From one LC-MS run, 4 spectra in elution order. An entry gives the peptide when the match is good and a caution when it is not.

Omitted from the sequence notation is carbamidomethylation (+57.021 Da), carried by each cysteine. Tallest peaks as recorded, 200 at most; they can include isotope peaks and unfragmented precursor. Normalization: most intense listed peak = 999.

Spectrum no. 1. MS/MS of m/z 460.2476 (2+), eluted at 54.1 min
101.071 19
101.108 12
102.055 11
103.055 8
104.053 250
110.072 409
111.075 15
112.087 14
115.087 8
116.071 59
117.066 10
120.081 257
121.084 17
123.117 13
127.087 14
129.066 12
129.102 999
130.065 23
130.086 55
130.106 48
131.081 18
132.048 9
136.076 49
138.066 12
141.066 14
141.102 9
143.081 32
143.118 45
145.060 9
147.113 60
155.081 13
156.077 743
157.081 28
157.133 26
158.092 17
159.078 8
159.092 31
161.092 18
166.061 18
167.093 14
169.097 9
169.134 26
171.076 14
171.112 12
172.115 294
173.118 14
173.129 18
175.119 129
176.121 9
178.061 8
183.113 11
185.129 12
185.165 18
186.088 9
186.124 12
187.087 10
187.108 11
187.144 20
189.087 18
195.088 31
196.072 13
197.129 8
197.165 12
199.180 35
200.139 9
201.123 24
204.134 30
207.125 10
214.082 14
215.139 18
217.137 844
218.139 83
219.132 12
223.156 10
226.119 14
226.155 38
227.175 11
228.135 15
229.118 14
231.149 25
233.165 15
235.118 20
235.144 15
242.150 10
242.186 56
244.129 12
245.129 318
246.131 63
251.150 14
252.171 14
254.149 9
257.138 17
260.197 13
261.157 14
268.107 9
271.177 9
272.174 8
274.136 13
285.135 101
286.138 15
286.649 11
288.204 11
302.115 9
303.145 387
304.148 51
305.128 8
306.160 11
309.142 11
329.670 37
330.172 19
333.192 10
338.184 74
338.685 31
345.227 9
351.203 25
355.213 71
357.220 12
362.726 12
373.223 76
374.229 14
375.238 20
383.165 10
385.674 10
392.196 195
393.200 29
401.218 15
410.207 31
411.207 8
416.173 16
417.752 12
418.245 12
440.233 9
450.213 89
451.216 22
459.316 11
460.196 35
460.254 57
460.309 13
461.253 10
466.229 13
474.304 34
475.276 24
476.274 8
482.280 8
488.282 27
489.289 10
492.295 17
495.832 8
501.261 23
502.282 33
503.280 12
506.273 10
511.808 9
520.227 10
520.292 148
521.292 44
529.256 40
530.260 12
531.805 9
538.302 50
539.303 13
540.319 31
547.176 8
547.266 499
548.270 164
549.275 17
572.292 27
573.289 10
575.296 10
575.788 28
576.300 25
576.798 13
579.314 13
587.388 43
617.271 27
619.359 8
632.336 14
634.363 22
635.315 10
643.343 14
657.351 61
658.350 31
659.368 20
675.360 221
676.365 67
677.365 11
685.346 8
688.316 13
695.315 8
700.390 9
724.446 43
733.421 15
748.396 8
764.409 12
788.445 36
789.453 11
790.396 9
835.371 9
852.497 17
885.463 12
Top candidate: MIKPFFH
Match probability: 99%
Modified residues: none | Molecular formula: C46H66N10O8S | Monoisotopic mass: 918.4786 Da | From protein: Thioredoxin (TXN, P10599) | Position in protein: 37-43
Fragment matches:
156.077: y1
303.145: y2
450.213: y3
547.266: y4
274.136: y4++
675.360: y5
338.184: y5++
788.445: y6
245.129: b2
373.223: b3
764.409: b6
138.066: y1-H2O
285.135: y2-H2O
529.256: y4-H2O
329.670: y5-NH3++
355.213: b3-H2O
217.137: a2
345.227: a3
226.155: int. KP
242.186: int. IK
392.196: int. PFF
520.292: int. KPFF
101.108: immonium K
104.053: immonium M
110.072: immonium H
120.081: immonium F
111.075: immonium H isotope
121.084: immonium F isotope
157.081: y1 isotope
218.139: a2 isotope
246.131: b2 isotope
286.138: y2-H2O isotope
304.148: y2 isotope
330.172: y5-NH3++ isotope
338.685: y5++ isotope
374.229: b3 isotope
393.200: int. PFF isotope
451.216: y3 isotope
521.292: int. KPFF isotope
530.260: y4-H2O isotope
548.270: y4 isotope
549.275: y4 2nd isotope
676.365: y5 isotope
677.365: y5 2nd isotope
789.453: y6 isotope

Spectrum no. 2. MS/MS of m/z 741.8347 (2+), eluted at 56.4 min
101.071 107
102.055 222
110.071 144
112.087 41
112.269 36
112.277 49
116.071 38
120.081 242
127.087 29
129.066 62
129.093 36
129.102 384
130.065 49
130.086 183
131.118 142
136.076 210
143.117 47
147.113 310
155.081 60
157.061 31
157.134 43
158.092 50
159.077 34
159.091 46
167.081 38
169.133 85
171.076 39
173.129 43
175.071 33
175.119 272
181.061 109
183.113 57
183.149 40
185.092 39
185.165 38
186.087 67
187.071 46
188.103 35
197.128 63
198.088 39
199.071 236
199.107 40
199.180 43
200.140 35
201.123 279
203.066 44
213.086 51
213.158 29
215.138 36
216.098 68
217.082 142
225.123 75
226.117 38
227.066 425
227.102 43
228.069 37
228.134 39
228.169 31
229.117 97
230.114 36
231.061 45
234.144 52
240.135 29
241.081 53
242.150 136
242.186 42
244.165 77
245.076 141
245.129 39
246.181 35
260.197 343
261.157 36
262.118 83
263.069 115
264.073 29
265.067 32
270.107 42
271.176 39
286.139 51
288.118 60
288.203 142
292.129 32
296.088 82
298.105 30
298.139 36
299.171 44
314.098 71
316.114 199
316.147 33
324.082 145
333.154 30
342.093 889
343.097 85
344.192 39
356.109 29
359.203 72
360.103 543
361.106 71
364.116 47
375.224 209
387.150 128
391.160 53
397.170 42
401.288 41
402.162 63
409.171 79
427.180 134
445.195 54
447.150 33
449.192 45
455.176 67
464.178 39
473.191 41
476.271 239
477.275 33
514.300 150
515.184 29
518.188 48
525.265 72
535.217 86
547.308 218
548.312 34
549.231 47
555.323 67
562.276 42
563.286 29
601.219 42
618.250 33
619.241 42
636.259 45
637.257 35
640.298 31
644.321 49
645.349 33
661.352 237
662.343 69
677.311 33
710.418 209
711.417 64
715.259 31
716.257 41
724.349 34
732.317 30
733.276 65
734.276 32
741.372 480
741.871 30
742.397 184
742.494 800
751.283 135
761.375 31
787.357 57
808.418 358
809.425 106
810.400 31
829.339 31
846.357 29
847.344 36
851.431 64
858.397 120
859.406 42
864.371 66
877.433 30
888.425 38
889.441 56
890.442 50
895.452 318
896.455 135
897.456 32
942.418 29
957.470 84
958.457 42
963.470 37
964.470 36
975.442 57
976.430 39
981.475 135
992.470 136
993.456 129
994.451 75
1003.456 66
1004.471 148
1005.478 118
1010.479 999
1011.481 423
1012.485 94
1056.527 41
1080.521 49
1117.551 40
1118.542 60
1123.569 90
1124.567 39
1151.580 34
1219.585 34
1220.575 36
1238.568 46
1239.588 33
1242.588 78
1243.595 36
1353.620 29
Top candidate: EDDLN(deam)SFNATDLK
Match probability: 99%
Modified residues: deamidation on N5 | Molecular formula: C62H95N15O27 | Monoisotopic mass: 1481.6522 Da | From protein: Leukotriene A-4 hydrolase (LTA4H, P09960) | Position in protein: 481-493
Fragment matches:
147.113: y1
260.197: y2
375.224: y3
476.271: y4
547.308: y5
661.352: y6
808.418: y7
895.452: y8
1010.479: y9
1123.569: y10
1353.620: y12
677.311: y12++
245.076: b2
360.103: b3
473.191: b4
129.102: y1-H2O
130.086: y1-NH3
242.186: y2-H2O
644.321: y6-NH3
992.470: y9-H2O
993.456: y9-NH3
1220.575: y11-H2O
227.066: b2-H2O
342.093: b3-H2O
455.176: b4-H2O
102.055: a1
217.082: a2
445.195: a4
158.092: int. NA-CO
175.071: int. N(deam)S-CO
186.087: int. NA
201.123: int. DL-CO
203.066: int. N(deam)S
229.117: int. DL
231.061: int. DD
262.118: int. FN
270.107: int. ATD-H2O
288.118: int. ATD
333.154: int. FNA
402.162: int. NATD
464.178: int. N(deam)SFN
120.081: immonium F
228.069: b2-H2O isotope
343.097: b3-H2O isotope
361.106: b3 isotope
477.275: y4 isotope
548.312: y5 isotope
809.425: y7 isotope
896.455: y8 isotope
897.456: y8 2nd isotope
994.451: y9-NH3 isotope
1011.481: y9 isotope
1012.485: y9 2nd isotope
1124.567: y10 isotope

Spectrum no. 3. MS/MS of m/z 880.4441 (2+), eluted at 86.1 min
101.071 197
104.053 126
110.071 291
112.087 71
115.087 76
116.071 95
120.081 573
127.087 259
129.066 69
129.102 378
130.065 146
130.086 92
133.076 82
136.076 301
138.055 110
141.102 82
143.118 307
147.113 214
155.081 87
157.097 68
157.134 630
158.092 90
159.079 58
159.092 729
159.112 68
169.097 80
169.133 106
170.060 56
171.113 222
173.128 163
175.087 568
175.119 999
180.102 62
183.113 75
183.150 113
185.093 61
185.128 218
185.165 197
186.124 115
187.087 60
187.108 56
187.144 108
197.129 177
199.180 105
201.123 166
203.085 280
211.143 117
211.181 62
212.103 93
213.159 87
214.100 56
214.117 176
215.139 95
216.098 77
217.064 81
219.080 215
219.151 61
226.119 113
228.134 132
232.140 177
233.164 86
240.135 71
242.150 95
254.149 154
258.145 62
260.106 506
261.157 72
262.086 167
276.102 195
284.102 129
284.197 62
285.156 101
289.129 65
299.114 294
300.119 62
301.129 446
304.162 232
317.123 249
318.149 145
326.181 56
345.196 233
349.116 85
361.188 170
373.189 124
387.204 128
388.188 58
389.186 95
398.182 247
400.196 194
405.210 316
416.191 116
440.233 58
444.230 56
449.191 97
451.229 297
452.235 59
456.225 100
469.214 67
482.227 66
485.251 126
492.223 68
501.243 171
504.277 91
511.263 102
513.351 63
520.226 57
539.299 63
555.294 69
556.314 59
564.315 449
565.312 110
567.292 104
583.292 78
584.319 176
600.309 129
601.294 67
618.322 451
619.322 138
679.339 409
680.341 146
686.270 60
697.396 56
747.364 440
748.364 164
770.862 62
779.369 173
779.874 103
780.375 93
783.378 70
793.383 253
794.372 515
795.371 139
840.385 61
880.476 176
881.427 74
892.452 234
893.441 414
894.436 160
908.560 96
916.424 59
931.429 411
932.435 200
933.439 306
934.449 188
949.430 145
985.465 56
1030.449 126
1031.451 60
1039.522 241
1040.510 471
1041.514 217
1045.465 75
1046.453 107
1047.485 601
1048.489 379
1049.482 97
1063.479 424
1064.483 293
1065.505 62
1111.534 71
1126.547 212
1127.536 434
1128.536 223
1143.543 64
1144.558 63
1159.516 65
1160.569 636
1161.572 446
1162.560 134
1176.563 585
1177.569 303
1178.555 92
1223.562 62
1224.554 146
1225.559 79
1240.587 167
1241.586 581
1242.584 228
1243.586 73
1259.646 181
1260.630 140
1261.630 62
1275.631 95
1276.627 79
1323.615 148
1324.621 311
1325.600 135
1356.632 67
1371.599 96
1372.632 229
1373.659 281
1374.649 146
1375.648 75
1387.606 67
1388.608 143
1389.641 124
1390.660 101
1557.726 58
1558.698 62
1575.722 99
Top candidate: AIW(ox)NVINWENVTER
Match probability: 55%
Not ruled out: AIWNVINW(ox)ENVTER - 15%
Fragment matches, assuming the first:
175.119: y1
304.162: y2
405.210: y3
504.277: y4
618.322: y5
747.364: y6
933.439: y7
1047.485: y8
1160.569: y9
1259.646: y10
185.128: b2
387.204: b3
501.243: b4
600.309: b5
158.092: y1-NH3
388.188: y3-NH3
601.294: y5-NH3
916.424: y7-NH3
1030.449: y8-NH3
1143.543: y9-NH3
1557.726: y12-H2O
779.369: y12-H2O++
583.292: b5-NH3
157.134: a2
416.191: int. W(ox)NV
112.087: immonium R-NH3
159.092: immonium W
619.322: y5 isotope
748.364: y6 isotope
779.874: y12-H2O++ isotope
780.375: y12-H2O++ 2nd isotope
934.449: y7 isotope
1031.451: y8-NH3 isotope
1048.489: y8 isotope
1161.572: y9 isotope

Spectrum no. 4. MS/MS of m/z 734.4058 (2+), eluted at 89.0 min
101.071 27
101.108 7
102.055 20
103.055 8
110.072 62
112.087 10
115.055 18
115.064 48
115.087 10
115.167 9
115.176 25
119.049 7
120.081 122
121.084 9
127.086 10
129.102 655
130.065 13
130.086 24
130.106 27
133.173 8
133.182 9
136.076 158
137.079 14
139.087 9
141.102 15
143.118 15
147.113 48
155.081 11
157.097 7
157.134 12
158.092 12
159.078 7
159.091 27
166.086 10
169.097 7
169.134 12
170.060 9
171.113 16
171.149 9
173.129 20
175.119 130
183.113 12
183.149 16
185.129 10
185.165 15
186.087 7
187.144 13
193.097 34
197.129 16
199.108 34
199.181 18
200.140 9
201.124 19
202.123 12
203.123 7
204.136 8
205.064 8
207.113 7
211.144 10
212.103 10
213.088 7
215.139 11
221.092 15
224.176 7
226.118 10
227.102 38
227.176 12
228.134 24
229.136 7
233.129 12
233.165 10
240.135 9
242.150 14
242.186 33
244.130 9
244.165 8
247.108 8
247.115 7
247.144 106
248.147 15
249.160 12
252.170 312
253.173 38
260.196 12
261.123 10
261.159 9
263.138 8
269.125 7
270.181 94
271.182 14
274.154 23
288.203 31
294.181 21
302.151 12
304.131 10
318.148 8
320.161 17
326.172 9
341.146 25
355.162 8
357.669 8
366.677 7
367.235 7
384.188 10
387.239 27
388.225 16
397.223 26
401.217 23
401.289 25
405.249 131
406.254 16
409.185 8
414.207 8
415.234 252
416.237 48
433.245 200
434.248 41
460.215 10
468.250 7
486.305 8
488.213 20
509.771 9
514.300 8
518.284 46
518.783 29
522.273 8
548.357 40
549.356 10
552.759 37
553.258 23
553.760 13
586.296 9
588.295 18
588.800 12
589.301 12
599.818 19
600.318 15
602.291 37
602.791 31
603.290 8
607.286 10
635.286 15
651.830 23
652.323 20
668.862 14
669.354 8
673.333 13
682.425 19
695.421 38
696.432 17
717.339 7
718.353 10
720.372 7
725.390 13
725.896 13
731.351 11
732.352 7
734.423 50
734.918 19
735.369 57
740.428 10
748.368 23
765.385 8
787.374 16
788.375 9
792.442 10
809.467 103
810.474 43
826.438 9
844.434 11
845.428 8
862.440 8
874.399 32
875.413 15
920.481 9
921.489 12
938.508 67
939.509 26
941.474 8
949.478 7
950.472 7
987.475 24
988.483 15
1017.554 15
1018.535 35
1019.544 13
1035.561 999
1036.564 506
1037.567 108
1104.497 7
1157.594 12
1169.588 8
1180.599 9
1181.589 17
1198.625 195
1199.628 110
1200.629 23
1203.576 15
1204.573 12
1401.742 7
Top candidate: (fo)-IKYPENFFLLR
Match probability: 80%
Not ruled out: IK(fo)YPENFFLLR - 5%
Fragment matches, assuming the first:
175.119: y1
288.203: y2
401.289: y3
548.357: y4
695.421: y5
809.467: y6
938.508: y7
1035.561: y8
518.284: y8++
1198.625: y9
599.818: y9++
270.181: b2
433.245: b3
1180.599: b9
158.092: y1-NH3
792.442: y6-NH3
921.489: y7-NH3
1017.554: y8-H2O
1018.535: y8-NH3
509.771: y8-NH3++
1181.589: y9-NH3
252.170: b2-H2O
415.234: b3-H2O
242.186: a2
405.249: a3
199.108: int. PE-CO
199.181: int. LL-CO
227.102: int. PE
227.176: int. LL
233.129: int. YP-CO
233.165: int. FL-CO
261.123: int. YP
261.159: int. FL
341.146: int. PEN
409.185: int. NFF
488.213: int. PENF
522.273: int. NFFL
635.286: int. PENFF
748.368: int. PENFFL
101.108: immonium K
102.055: immonium E
112.087: immonium R-NH3
120.081: immonium F
136.076: immonium Y
121.084: immonium F isotope
137.079: immonium Y isotope
253.173: b2-H2O isotope
271.182: b2 isotope
406.254: a3 isotope
416.237: b3-H2O isotope
434.248: b3 isotope
518.783: y8++ isotope
549.356: y4 isotope
600.318: y9++ isotope
810.474: y6 isotope
939.509: y7 isotope
1019.544: y8-NH3 isotope
1036.564: y8 isotope
1037.567: y8 2nd isotope
1199.628: y9 isotope
1200.629: y9 2nd isotope

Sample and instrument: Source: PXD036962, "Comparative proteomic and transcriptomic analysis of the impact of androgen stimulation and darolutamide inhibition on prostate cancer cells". Sample origin: Homo sapiens. Androgen-sensitive VCaP prostate cancer cells were stimulated with the synthetic androgen R1881 and treated with the AR antagonist darolutamide, and profiled by label-free proteomics at two time points. The study compares protein responses with transcript responses to androgen stimulation and AR inhibition. VCaP cells lysed in 5% SDS, trypsin digestion (S-trap), high-pH reverse phase fractionation into 6 fractions, 2 h nanoLC-MS/MS on Q Exactive Plus, label-free quantification with MaxQuant. The sample: strain: VCaP; material: prostate cancer cell line. Proteolytic enzyme: trypsin. Acquisition: HCD on Q Exactive Plus.